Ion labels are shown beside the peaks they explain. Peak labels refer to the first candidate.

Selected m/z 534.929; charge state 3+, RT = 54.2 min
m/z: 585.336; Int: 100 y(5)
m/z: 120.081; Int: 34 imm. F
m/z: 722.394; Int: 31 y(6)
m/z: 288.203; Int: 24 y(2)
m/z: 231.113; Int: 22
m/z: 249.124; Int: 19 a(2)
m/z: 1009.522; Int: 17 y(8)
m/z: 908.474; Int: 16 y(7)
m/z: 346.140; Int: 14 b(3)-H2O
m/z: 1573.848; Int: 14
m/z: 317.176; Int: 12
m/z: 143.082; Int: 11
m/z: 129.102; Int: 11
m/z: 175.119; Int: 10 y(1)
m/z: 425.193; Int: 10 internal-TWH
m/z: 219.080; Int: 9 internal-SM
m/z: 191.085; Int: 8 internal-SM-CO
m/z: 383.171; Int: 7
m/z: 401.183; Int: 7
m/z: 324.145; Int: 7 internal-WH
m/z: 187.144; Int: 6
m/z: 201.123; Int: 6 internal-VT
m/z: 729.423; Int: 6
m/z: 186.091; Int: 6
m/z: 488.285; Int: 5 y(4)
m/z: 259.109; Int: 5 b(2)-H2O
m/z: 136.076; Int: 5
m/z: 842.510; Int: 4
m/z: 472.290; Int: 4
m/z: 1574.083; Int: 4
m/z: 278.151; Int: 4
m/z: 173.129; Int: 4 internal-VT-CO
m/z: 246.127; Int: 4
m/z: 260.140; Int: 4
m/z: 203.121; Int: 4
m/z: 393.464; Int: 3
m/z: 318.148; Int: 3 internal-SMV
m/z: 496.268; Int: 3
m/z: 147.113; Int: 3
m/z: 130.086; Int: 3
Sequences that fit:
1. EFSMVTWHPAEIR (confidence 0.99)
Explained intensity: 69%
Backbone bonds with an ion: 7 of 12
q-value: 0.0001
Residues the ladder does not order: E1-V5, A10-E11

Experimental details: Taxonomy: Schistosoma mansoni. Experimental condition: material: esophageal fragment; time: adult, 45 days after mouse infection. Digested with trypsin.